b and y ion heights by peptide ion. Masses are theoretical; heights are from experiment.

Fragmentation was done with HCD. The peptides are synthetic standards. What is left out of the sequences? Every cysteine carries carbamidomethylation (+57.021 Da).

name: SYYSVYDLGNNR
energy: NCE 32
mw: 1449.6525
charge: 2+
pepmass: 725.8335
picco 175.119: 7.1 = y1
picco 251.103: 69.4 = b2
picco 289.162: 3.4 = y2
picco 403.205: 5.1 = y3
picco 414.166: 12.5 = b3
picco 426.204: 0.7 = y7++
picco 460.226: 30.3 = y4
picco 475.738: 0.6 = y8++
picco 501.198: 6.3 = b4
picco 573.310: 64.5 = y5
picco 600.266: 0.8 = b5
picco 600.786: 0.5 = y10++
picco 688.337: 38.3 = y6
picco 851.401: 100.0 = y7
picco 950.469: 27.5 = y8
picco 1037.501: 58.8 = y9
picco 1200.564: 25.1 = y10

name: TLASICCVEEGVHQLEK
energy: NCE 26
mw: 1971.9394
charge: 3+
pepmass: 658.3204
picco 147.113: 1.5 = y1
picco 215.139: 23.4 = b2
picco 286.176: 5.3 = b3
picco 373.208: 1.0 = b4
picco 389.239: 1.0 = y3
picco 517.298: 1.5 = y4
picco 584.304: 0.9 = y10++
picco 654.357: 5.0 = y5
picco 664.319: 5.1 = y11++
picco 744.334: 28.9 = y12++
picco 800.877: 11.1 = y13++
picco 810.447: 3.4 = y7
picco 844.393: 30.6 = y14++
picco 879.911: 100.0 = y15++
picco 936.453: 3.0 = y16++
picco 939.489: 3.6 = y8
picco 1068.532: 4.1 = y9
picco 1167.600: 1.4 = y10
picco 1327.631: 3.0 = y11

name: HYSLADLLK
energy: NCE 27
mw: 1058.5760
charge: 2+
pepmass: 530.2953
picco 147.113: 50.8 = y1
picco 260.197: 21.8 = y2
picco 286.645: 0.6 = b5++
picco 301.130: 100.0 = b2
picco 344.158: 2.7 = b6++
picco 373.281: 31.4 = y3
picco 388.162: 5.5 = b3
picco 400.701: 3.9 = b7++
picco 457.243: 0.9 = b8++
picco 461.766: 1.1 = y8++
picco 488.308: 4.3 = y4
picco 501.246: 3.5 = b4
picco 559.345: 6.2 = y5
picco 572.283: 4.4 = b5
picco 672.429: 6.5 = y6
picco 687.310: 37.6 = b6
picco 759.461: 77.9 = y7
picco 800.394: 33.4 = b7
picco 913.478: 17.8 = b8
picco 922.524: 51.0 = y8

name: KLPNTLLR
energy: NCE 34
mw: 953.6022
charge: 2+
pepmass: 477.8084
picco 175.119: 8.8 = y1
picco 242.186: 9.7 = b2
picco 288.203: 2.1 = y2
picco 339.239: 0.2 = b3
picco 357.219: 34.8 = y6++
picco 401.287: 2.2 = y3
picco 413.761: 2.1 = y7++
picco 502.335: 7.2 = y4
picco 616.378: 10.7 = y5
picco 667.414: 0.2 = b6
picco 713.430: 100.0 = y6
picco 826.515: 9.5 = y7

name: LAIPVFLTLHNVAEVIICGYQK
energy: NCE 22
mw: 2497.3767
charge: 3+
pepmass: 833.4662
picco 147.113: 2.1 = y1
picco 185.128: 10.1 = b2
picco 298.213: 9.1 = b3
picco 441.231: 1.7 = y7++
picco 490.765: 1.2 = y8++
picco 495.256: 4.5 = y4
picco 655.287: 7.3 = y5
picco 659.898: 2.2 = b12++
picco 695.416: 1.4 = b13++
picco 759.938: 11.2 = b14++
picco 765.890: 1.5 = y13++
picco 768.371: 13.7 = y6
picco 809.472: 7.1 = b15++
picco 866.014: 3.1 = b16++
picco 872.956: 1.8 = y15++
picco 881.455: 12.4 = y7
picco 922.556: 2.7 = b17++
picco 929.498: 1.8 = y16++
picco 980.523: 3.4 = y8
picco 1003.032: 5.7 = y17++
picco 1052.567: 2.7 = y18++
picco 1101.093: 100.0 = y19++
picco 1109.566: 4.5 = y9
picco 1157.635: 4.9 = y20++
picco 1180.603: 3.9 = y10
picco 1193.154: 2.3 = y21++
picco 1318.788: 1.7 = b12
picco 1393.714: 1.3 = y12
picco 1518.868: 2.5 = b14
picco 1617.936: 1.6 = b15

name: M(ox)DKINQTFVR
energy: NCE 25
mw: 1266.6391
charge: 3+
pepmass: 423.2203
picco 175.119: 14.3 = y1
picco 211.132: 5.5 = y3++
picco 261.655: 4.0 = y4++
picco 263.070: 3.5 = b2
picco 274.187: 27.0 = y2
picco 309.649: 7.8 = b5++
picco 325.685: 1.8 = y5++
picco 373.679: 6.5 = b6++
picco 382.706: 1.1 = y6++
picco 391.165: 3.6 = b3
picco 421.256: 100.0 = y3
picco 424.203: 3.3 = b7++
picco 439.248: 0.5 = y7++
picco 503.296: 5.8 = y8++
picco 504.249: 8.8 = b4
picco 522.303: 75.8 = y4
picco 560.809: 13.0 = y9++
picco 618.292: 9.7 = b5
picco 650.362: 10.4 = y5
picco 746.350: 4.2 = b6
picco 764.405: 4.2 = y6
picco 847.398: 0.9 = b7
picco 877.489: 2.4 = y7

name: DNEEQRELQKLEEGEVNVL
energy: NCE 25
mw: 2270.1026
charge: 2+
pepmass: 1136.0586
picco 345.213: 4.3 = y3
picco 444.282: 4.8 = y4
picco 488.162: 5.4 = b4
picco 630.346: 7.4 = y6
picco 756.868: 4.8 = b12++
picco 759.388: 12.3 = y7
picco 772.322: 9.1 = b6
picco 821.389: 8.2 = b13++
picco 888.431: 12.3 = y8
picco 892.481: 11.0 = y15++
picco 914.421: 29.2 = b15++
picco 957.002: 8.4 = y16++
picco 963.956: 47.3 = b16++
picco 1001.515: 9.7 = y9
picco 1014.449: 24.6 = b8
picco 1020.977: 55.6 = b17++
picco 1070.511: 100.0 = b18++
picco 1078.545: 54.0 = y18++
picco 1129.610: 14.0 = y10
picco 1142.507: 40.3 = b9
picco 1257.668: 3.8 = y11
picco 1270.602: 13.6 = b10
picco 1383.686: 7.0 = b11

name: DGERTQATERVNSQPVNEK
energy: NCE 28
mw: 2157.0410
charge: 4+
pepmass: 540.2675
picco 147.113: 5.6 = y1
picco 173.056: 5.3 = b2
picco 276.155: 2.0 = y2
picco 280.127: 0.8 = b5++
picco 293.663: 25.2 = y5++
picco 344.156: 7.3 = b6++
picco 379.675: 6.4 = b7++
picco 390.198: 11.0 = y3
picco 430.199: 3.3 = b8++
picco 453.220: 1.0 = b12+++
picco 458.199: 2.6 = b4
picco 482.231: 13.6 = b13+++
picco 489.267: 5.0 = y4
picco 507.764: 0.8 = y9++
picco 524.917: 2.3 = b14+++
picco 533.941: 8.2 = y14+++
picco 559.247: 2.5 = b5
picco 572.771: 2.6 = b10++
picco 585.815: 1.7 = y10++
picco 586.320: 100.0 = y5
picco 619.657: 7.6 = y16+++
picco 650.336: 9.5 = y11++
picco 662.672: 13.3 = y17+++
picco 671.319: 3.6 = b18+++
picco 679.326: 15.0 = b12++
picco 681.679: 9.4 = y18+++
picco 687.306: 8.2 = b6
picco 700.860: 21.5 = y12++
picco 722.842: 25.0 = b13++
picco 736.379: 19.2 = y13++
picco 758.343: 5.6 = b7
picco 786.872: 14.0 = b14++

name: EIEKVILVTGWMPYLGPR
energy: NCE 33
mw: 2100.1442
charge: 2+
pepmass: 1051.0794
picco 175.119: 15.2 = y1
picco 272.172: 9.8 = y2
picco 500.271: 9.6 = b4
picco 599.340: 49.5 = b5
picco 702.393: 31.8 = y6
picco 712.424: 34.9 = b6
picco 825.508: 8.4 = b7
picco 833.434: 8.1 = y7
picco 1019.513: 33.8 = y8
picco 1076.535: 67.9 = y9
picco 1177.582: 100.0 = y10
picco 1276.651: 66.3 = y11
picco 1389.735: 52.7 = y12
picco 1502.819: 58.5 = y13
picco 1601.887: 15.6 = y14

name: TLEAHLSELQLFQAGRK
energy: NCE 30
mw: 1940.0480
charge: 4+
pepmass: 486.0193
picco 147.113: 100.0 = y1
picco 215.139: 48.3 = b2
picco 353.703: 23.6 = y6++
picco 410.245: 24.6 = y7++
picco 431.272: 46.4 = y4
picco 509.619: 23.0 = y13+++
picco 533.298: 17.0 = y14+++
picco 559.331: 89.2 = y5
picco 561.793: 32.9 = b10++
picco 576.313: 51.3 = y15+++
picco 614.007: 29.5 = y16+++
picco 638.854: 29.2 = y11++
picco 695.396: 24.0 = y12++
picco 706.399: 85.8 = y6
picco 819.484: 25.0 = y7

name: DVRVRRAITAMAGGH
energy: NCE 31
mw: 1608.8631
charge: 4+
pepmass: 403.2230
picco 156.077: 100.0 = y1
picco 171.082: 4.3 = y4++
picco 213.098: 15.6 = y2
picco 236.602: 3.7 = y5++
picco 261.496: 4.9 = b6+++
picco 270.120: 27.2 = y3
picco 285.175: 2.9 = b7+++
picco 313.690: 1.0 = b5++
picco 322.870: 1.4 = b8+++
picco 341.157: 56.1 = y4
picco 356.553: 11.2 = b9+++
picco 380.232: 14.1 = b10+++
picco 413.896: 0.7 = y12+++
picco 423.912: 22.2 = b11+++
picco 427.259: 1.0 = b7++
picco 447.591: 25.7 = b12+++
picco 466.598: 34.4 = b13+++
picco 472.197: 13.8 = y5
picco 483.801: 1.1 = b8++
picco 485.605: 21.3 = b14+++
picco 534.325: 5.7 = b9++
picco 543.234: 3.6 = y6
picco 569.844: 37.7 = b10++
picco 626.373: 1.7 = b5
picco 635.364: 23.0 = b11++
picco 644.282: 1.0 = y7
picco 670.883: 2.8 = b12++
picco 699.393: 3.2 = b13++
picco 757.366: 0.8 = y8